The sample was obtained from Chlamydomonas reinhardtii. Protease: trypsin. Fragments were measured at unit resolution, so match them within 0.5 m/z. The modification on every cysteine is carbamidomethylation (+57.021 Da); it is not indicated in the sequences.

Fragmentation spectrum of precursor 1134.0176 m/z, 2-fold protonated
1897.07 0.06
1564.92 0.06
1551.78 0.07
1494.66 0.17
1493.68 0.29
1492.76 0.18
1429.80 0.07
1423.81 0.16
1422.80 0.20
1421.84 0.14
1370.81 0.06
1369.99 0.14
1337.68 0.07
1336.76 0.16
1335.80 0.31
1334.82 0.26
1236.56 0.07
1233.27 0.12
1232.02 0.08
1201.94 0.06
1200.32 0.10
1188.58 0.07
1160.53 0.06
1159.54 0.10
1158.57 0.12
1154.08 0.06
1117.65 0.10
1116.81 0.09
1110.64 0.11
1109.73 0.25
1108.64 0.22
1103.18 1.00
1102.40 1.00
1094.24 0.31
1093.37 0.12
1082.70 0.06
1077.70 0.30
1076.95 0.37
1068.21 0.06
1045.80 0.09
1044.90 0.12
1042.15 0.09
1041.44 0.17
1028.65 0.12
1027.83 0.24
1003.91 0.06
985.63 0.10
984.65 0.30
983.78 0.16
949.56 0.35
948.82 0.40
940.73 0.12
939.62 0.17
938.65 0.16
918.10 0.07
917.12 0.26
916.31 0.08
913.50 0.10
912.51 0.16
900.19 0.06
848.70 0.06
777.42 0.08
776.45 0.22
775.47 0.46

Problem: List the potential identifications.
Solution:
1) DANAPTM[Oxidation]ESPEPVHPSFEAPK, probability 99%

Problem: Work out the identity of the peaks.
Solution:
775.47  y7
776.45  y7 iso1
900.19  y16^2
912.51  y8
913.50  y8 iso1
916.31  b9-NH3
939.62  y17-H2O^2
948.82  y17^2
1041.44  y19^2
1076.95  y20^2
1108.64  y10
1334.82  y12
1421.84  y13
1492.76  b14

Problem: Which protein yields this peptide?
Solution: Low-CO2 inducible protein LCIB (LciB, Q75NZ2), residues 427 to 447; it is shared, with other genes numbering 1.

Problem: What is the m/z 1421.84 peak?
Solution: The peak at m/z 1421.84 is assigned to y13, which represents the last 13 residues (SPEPVHPSFEAPK), charge 1+.

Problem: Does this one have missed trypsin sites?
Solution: Missed sites: 0.